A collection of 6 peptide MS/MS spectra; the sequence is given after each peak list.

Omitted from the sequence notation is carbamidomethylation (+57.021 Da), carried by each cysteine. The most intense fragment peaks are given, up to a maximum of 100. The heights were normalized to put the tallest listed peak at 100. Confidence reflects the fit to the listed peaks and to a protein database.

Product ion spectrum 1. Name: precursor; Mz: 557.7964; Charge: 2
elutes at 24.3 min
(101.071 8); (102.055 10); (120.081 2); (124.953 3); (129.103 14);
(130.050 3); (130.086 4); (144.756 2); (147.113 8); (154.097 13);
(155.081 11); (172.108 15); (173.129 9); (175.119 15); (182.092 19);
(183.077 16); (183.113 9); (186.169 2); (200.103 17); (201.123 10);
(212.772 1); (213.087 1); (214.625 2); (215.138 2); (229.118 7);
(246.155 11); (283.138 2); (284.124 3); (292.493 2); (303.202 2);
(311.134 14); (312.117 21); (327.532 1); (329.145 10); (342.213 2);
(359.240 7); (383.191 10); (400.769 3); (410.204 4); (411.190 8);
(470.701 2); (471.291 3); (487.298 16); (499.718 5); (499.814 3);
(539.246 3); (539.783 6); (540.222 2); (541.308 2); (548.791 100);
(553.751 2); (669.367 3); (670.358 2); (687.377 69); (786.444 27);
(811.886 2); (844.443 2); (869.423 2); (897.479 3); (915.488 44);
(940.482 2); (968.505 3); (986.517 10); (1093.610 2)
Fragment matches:
y_1 +R 175.119
y_2 +A 246.155
y_3 +L 359.240
y_4 +Q 487.298
y_6 +EA 687.377
y_7 +V 786.444
y_8 +E 915.488
y_9 +A 986.517
b_2 +QA 200.103
b_3 +E 329.145
y_3-NH3 342.213
y_5-NH3 541.308
y_6-H2O 669.367
y_6-NH3 670.358
y_8-H2O 897.479
y_9-H2O 968.505
b_2-H2O 182.092
b_2-NH3 183.077
b_3-H2O 311.134
b_3-NH3 312.117
b_4-H2O 410.204
b_4-NH3 411.190
b_5-H2O 539.246
a_1 101.071
a_2 172.108
precursor-H2O^2 548.791
internal-EV-CO 201.123
internal-EV 229.118
imm. E 102.055
Possible sequences:
1. QAEVEAQLAR, probability 0.99
Modified residues: none
Protein match: Unconventional myosin-VI (MYO6, Q9UM54)
Residues: 982-991
Taxon: Homo sapiens

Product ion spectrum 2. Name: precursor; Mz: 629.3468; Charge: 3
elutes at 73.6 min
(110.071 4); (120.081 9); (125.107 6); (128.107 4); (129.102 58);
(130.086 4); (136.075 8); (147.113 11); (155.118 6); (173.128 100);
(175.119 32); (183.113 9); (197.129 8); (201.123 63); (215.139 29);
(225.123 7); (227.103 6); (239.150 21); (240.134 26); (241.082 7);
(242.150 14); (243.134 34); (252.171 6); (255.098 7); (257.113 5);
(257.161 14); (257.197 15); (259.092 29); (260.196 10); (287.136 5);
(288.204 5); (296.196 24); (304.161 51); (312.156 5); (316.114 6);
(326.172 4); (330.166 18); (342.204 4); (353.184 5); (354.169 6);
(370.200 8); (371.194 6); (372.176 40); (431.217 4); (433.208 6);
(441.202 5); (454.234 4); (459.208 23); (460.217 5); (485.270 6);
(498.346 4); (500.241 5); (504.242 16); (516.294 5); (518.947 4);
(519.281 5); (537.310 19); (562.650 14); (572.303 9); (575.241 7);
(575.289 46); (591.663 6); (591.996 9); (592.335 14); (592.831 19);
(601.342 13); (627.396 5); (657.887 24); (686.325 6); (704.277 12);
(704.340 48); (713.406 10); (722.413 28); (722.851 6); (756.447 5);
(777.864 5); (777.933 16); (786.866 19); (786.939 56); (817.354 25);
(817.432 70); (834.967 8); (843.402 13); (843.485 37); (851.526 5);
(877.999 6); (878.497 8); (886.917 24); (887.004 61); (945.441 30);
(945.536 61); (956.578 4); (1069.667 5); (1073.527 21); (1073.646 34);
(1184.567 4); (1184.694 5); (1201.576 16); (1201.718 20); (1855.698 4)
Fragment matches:
y_1 +R 175.119
y_2 +E 304.161
y_3 +E 433.208
y_4 +A 504.242
y_5 +A 575.289
y_6 +E 704.340
y_9^2 +KKL 537.310
y_10^2 +Q 601.342
y_11^2 +I 657.887
y_12^2 +E 722.413
y_14^3 +LE 562.650
b_2 +LS 201.123
b_5 +LEE 572.303
y_2-NH3 287.136
y_6-H2O 686.325
y_10-H2O^2 592.335
y_10-NH3^2 592.831
y_12-H2O^2 713.406
y_13-H2O^2 777.933
y_14-NH3^2 834.967
b_2-H2O 183.113
b_3-H2O 296.196
a_2 173.128
internal-EIQ-H2O 353.184
internal-EIQ 371.194
internal-IQKK 498.346
internal-EEIQ 500.241
Possible sequences:
1. LSLEEIQKKLEAAEER, probability 0.99
Modified residues: none

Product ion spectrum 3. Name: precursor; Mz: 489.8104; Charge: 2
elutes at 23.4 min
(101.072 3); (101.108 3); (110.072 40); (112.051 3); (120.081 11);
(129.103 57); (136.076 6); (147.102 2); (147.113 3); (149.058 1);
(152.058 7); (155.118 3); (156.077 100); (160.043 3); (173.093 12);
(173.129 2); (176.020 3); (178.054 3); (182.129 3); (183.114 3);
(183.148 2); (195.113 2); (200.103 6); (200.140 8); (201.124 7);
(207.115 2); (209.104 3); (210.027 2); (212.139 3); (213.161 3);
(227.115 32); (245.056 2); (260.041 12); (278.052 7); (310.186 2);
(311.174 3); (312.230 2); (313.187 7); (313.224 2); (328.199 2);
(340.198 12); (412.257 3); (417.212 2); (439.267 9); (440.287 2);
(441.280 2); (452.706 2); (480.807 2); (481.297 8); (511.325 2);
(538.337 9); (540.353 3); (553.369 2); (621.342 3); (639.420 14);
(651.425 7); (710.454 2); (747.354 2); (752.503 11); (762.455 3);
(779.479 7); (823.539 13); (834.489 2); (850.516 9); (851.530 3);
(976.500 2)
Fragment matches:
y_1 +H 156.077
y_2 +A 227.115
y_3 +I 340.198
y_4 +V 439.267
y_5 +V 538.337
y_6 +L 651.425
y_7 +Q 779.479
y_8 +A 850.516
b_2 +KA 200.140
b_3 +Q 328.199
b_4 +L 441.280
b_5 +V 540.353
b_6 +V 639.420
b_7 +I 752.503
b_8 +A 823.539
y_2-H2O 209.104
y_7-NH3 762.455
b_2-H2O 182.129
b_2-NH3 183.114
b_3-H2O 310.186
b_3-NH3 311.174
b_4-H2O^2 212.139
a_1 101.108
precursor-H2O^2 480.807
precursor-NH3^2 481.297
internal-AQ 200.103
internal-LV 213.161
internal-LVV 312.230
internal-AQL 313.187
internal-AQLV 412.257
internal-QLVV 440.287
imm. Q 101.072
imm. H 110.072
Possible sequences:
1. KAQLVVIAH, probability 0.99
Modified residues: none
Protein match: Large ribosomal subunit protein eL8 (RPL7A, P62424)
Residues: 151-159
Taxon: Homo sapiens

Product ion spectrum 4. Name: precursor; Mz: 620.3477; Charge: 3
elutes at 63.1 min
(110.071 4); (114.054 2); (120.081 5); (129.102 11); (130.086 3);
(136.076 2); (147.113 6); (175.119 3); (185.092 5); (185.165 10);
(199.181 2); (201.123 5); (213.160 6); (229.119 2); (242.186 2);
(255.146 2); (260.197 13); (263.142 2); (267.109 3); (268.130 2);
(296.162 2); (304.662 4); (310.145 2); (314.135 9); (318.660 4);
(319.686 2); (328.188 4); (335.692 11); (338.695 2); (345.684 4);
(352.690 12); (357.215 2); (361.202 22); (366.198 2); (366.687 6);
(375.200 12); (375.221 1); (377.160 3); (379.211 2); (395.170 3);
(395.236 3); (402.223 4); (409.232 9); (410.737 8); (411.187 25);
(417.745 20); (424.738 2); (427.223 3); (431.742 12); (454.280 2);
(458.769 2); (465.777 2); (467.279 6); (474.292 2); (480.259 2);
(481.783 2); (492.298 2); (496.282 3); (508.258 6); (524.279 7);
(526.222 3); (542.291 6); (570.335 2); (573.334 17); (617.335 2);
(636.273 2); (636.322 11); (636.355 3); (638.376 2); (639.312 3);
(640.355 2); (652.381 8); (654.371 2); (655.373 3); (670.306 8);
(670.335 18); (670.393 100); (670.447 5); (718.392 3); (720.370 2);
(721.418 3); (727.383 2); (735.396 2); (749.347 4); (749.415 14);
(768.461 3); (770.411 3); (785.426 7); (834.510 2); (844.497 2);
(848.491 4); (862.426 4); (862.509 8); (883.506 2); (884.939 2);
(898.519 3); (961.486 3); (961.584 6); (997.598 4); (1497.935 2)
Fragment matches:
y_1 +K 147.113
y_2 +L 260.197
y_3 +D 375.221
y_5 +PT 573.334
y_6^2 +P 335.692
b_1 +(+42.01)-A 114.054
b_3 +KH 379.211
b_4 +E 508.258
b_5 +Q 636.322
b_5^2 318.660
b_6^2 +I 375.200
b_7^2 +L 431.742
y_1-H2O 129.102
y_1-NH3 130.086
y_2-H2O 242.186
y_3-H2O 357.215
b_3-H2O 361.202
b_5-NH3^2 310.145
b_6-H2O^2 366.198
b_6-NH3^2 366.687
a_4 480.259
internal-PPT 296.162
internal-PTD 314.135
internal-VLD 328.188
internal-HEQ-H2O 377.160
internal-HEQ 395.170
internal-DPPT 411.187
imm. H 110.071
Possible sequences:
1. (+42.01)-AKHEQILVLDPPTDLK, probability 0.99
Modified residues: acetylation on the N-terminus
Protein match: Vesicle-associated membrane protein-associated protein A (VAPA, Q9P0L0)
Residues: 9-24
Taxon: Homo sapiens

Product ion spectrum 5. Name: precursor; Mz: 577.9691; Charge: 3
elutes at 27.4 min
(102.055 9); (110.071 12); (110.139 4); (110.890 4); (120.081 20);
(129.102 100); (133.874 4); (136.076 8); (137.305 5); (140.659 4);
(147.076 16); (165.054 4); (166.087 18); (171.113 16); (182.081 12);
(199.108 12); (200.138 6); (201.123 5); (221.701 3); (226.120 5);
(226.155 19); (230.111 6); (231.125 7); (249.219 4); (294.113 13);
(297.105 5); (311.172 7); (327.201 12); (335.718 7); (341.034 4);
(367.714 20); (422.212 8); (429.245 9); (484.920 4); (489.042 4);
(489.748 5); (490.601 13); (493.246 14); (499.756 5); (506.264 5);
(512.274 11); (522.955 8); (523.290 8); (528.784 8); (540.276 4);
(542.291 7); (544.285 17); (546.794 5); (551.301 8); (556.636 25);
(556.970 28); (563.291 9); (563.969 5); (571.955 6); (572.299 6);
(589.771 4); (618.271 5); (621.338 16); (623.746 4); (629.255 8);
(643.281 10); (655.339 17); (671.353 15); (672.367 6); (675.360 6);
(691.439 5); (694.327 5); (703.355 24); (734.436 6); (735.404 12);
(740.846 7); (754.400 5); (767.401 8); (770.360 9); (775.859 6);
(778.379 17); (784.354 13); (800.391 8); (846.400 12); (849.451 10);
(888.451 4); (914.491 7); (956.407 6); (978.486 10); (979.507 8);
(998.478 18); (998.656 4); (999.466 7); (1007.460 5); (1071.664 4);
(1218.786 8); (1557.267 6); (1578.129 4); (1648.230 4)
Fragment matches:
y_1 +Q 147.076
y_2 +M(+15.99) 294.113
y_3 +K 422.212
y_4 +A 493.246
y_5 +K 621.338
y_5^2 311.172
y_6 +I 734.436
y_6^2 367.714
y_7 +D 849.451
y_8 +E 978.486
y_8^2 489.748
y_13^2 703.355
y_14^2 +K 767.401
y_15^3 +P 544.285
b_2 +TP 199.108
b_3 +K 327.201
b_7 655.339
b_8 +V 754.400
b_10 +ED 998.478
y_2-CH4SO 230.111
y_4-CH4SO 429.245
y_6-CH4SO^2 335.718
y_8-CH4SO 914.491
y_13-CH4SO^2 671.353
y_14-CH4SO^2 735.404
a_2 171.113
precursor-CH4SO^3 556.636
precursor-NH3^3 572.299
imm. E 102.055
precursor-CH4SO^3 isotope 556.970
Possible sequences:
1. TPKGPSSVEDIKAKM(+15.99)Q, probability 0.99
Modified residues: oxidation on M15
Protein match: Nucleophosmin (NPM1, P06748)
Residues: 237-252
Taxon: Homo sapiens

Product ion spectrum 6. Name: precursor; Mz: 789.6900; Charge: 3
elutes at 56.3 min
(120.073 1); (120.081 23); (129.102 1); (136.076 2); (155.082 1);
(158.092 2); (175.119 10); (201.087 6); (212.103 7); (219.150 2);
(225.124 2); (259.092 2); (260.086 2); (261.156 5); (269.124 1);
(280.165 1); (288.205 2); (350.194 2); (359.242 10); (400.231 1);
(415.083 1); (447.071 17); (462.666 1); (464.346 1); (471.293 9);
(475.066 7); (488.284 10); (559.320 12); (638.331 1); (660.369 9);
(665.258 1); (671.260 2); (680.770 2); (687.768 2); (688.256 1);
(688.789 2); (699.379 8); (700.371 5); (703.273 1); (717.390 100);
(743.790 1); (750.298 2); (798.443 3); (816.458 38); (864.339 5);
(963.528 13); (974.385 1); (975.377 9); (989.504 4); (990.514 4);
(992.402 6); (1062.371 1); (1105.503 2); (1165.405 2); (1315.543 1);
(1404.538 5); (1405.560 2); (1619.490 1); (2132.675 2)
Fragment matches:
y_1 +R 175.119
y_2 +L 288.205
y_3 +A 359.242
y_4 +E 488.284
y_5 +A 559.320
y_5^2 280.165
y_6 +T 660.369
y_7 +G 717.390
y_8 +V 816.458
y_9 +F 963.528
b_12 1404.538
y_1-NH3 158.092
y_7-H2O 699.379
y_7-H2O^2 350.194
y_8-H2O 798.443
y_12-H2O^2 638.331
internal-AE 201.087
internal-PN 212.103
internal-EE 259.092
imm. F 120.081
Possible sequences:
1. (+43.01)-GPNICCAEELGCFVGTAEALR, probability 0.90
Modified residues: carbamylation on the N-terminus
Protein match: Oxytocin-neurophysin 1 (OXT, P01178)
Residues: 54-74
Taxon: Homo sapiens

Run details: Source species: Homo sapiens. Fragmented by HCD.